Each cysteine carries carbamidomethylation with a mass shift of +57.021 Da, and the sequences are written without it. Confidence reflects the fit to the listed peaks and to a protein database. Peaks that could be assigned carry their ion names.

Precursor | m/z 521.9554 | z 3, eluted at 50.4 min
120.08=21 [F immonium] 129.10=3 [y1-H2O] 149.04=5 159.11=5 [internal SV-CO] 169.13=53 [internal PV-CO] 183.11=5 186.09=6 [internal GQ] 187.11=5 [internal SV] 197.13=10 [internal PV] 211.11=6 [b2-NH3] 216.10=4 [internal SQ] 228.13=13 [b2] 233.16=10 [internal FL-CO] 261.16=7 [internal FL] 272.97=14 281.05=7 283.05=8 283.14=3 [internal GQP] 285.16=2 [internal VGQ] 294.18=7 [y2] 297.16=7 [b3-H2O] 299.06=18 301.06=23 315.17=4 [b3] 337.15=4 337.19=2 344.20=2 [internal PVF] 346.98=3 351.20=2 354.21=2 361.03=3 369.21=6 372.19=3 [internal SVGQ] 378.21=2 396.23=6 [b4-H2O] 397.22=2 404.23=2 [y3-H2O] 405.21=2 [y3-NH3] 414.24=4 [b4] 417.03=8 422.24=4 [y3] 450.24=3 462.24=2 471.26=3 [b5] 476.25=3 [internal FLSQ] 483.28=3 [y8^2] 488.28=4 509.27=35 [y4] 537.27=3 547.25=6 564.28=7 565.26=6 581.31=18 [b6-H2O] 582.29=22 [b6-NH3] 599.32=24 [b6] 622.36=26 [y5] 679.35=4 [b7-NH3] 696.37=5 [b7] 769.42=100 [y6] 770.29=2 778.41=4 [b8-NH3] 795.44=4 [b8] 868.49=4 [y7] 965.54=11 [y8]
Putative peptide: LNSVGQPVFLSQFK
Certainty: 0.99
Not ruled out: nothing close
Chemical formula: C73H114N18O20
Theoretical neutral mass: 1562.8457 Da
Mass error: -0.8 ppm
Protein match: Methyltransferase-like protein 22 (METTL22, Q9BUU2)
Measured neutral mass: 1562.844 Da
Order taken from the database: L1-N2, F13-K14

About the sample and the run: Sampled organism(s): Homo sapiens. The peptides come from proteins digested with trypsin. Ions fragmented via HCD.